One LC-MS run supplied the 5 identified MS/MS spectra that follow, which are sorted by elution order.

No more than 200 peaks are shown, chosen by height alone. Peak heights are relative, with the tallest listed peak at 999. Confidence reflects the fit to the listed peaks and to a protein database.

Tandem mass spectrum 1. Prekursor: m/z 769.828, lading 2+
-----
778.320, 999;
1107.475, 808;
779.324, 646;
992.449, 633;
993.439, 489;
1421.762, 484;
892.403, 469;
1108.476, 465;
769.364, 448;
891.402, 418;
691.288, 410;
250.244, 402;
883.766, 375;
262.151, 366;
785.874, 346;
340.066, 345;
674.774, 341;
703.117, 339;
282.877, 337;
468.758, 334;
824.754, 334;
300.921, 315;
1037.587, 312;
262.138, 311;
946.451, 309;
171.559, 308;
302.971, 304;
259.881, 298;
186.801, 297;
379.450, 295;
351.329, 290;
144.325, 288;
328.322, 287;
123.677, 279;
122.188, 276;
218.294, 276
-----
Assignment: SSQEDTLSEEEER (confidence 90%)
Elemental formula: C59H95N17O31
Calculated monoisotopic mass: 1537.6380 Da
Species: Sparus aurata
Neutral mass: 1537.641 Da
Identified fragments: 691.288 -> y5, 778.320 -> y6, 779.324 -> y6 13C, 891.402 -> y7, 892.403 -> y7 13C, 992.449 -> y8, 1107.475 -> y9, 1108.476 -> y9 13C

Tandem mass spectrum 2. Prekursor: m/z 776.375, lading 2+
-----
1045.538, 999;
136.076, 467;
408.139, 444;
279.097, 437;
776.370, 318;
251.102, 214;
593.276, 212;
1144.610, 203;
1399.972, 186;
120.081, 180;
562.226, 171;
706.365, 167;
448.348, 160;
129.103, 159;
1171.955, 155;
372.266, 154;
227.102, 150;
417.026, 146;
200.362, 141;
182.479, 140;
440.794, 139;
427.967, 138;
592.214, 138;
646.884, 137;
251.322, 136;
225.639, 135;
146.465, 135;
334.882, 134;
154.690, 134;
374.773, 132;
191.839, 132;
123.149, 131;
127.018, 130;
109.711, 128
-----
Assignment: YDEVPELLSETEK (confidence 90%)
Elemental formula: C68H106N14O27
Calculated monoisotopic mass: 1550.7352 Da
Species: Sparus aurata
Neutral mass: 1550.735 Da
Identified fragments: 129.103 -> y1-H2O, 136.076 -> Imm-Y, 227.102 -> int. PE, 251.102 -> a2, 279.097 -> b2, 408.139 -> b3, 593.276 -> y5, 706.365 -> y6, 776.370 -> precursor 2+, 1045.538 -> y9, 1144.610 -> y10

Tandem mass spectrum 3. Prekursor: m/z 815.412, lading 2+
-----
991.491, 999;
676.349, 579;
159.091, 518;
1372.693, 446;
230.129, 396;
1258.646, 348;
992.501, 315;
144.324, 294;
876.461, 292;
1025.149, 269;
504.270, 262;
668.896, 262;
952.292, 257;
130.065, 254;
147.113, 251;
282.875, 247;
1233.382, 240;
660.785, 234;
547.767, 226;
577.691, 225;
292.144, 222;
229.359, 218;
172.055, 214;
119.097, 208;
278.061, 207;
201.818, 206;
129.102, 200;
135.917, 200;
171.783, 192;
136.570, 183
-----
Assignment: WAGGPGLDSITADEIK (confidence 90%)
Elemental formula: C72H112N18O25
Calculated monoisotopic mass: 1628.8046 Da
Species: Sparus aurata
Neutral mass: 1628.809 Da
Identified fragments: 129.102 -> y1-H2O, 147.113 -> y1, 159.091 -> Imm-W, 230.129 -> a2, 504.270 -> y4, 676.349 -> y6, 876.461 -> y8, 991.491 -> y9, 992.501 -> y9 13C, 1258.646 -> y12, 1372.693 -> y14

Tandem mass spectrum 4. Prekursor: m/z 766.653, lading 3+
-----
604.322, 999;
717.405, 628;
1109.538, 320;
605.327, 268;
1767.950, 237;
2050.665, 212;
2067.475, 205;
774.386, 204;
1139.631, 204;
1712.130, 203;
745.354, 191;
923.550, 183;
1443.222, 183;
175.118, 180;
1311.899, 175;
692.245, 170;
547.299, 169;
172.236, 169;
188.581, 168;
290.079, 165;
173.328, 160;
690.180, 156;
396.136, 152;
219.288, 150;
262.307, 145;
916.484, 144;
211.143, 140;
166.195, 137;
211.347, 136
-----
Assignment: YSDENGNM[Oxidation]DFDNYIGC[Carbamidomethyl]LVR (confidence 90%)
Elemental formula: C96H140N26O36S2
Calculated monoisotopic mass: 2296.9365 Da
Species: Sparus aurata
Neutral mass: 2296.937 Da
Identified fragments: 175.118 -> y1, 547.299 -> y4, 604.322 -> y5, 605.327 -> y5 13C, 717.405 -> y6, 1109.538 -> y9

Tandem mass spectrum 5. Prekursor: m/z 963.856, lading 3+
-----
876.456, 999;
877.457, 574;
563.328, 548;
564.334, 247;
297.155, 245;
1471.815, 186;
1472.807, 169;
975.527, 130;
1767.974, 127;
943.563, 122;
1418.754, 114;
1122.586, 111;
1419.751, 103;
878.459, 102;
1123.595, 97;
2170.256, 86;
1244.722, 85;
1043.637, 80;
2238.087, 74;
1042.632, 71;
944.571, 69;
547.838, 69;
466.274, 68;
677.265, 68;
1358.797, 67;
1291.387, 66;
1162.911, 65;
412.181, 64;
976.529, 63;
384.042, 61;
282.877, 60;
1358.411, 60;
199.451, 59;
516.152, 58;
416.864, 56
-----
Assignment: KFIGGIIDVVSNIDPAQFVPSEPPPPR (confidence 90%)
Elemental formula: C134H209N33O38
Calculated monoisotopic mass: 2888.5436 Da
Species: Sparus aurata
Neutral mass: 2888.546 Da
Identified fragments: 297.155 -> int. PAQ, 412.181 -> int. DPAQ, 466.274 -> y4, 563.328 -> y5, 564.334 -> y5 13C, 876.456 -> y8, 877.457 -> y8 13C, 878.459 -> y8 13C2, 943.563 -> b9, 944.571 -> b9 13C, 975.527 -> y9, 976.529 -> y9 13C, 1042.632 -> b10, 1043.637 -> b10 13C, 1122.586 -> y10, 1123.595 -> y10 13C, 1418.754 -> y13, 1419.751 -> y13 13C, 1471.815 -> b14, 1472.807 -> b14 13C, 1767.974 -> b17

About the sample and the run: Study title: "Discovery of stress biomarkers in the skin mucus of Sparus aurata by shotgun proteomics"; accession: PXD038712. The analysed material came from Sparus aurata. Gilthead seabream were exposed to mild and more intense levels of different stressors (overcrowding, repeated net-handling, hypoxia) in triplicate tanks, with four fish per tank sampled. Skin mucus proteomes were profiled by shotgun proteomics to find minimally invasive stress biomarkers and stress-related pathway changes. The sample: material: skin mucus; treatment: hypoxia. The protein sample was treated with trypsin for digestion. Acquisition was done on Q Exactive.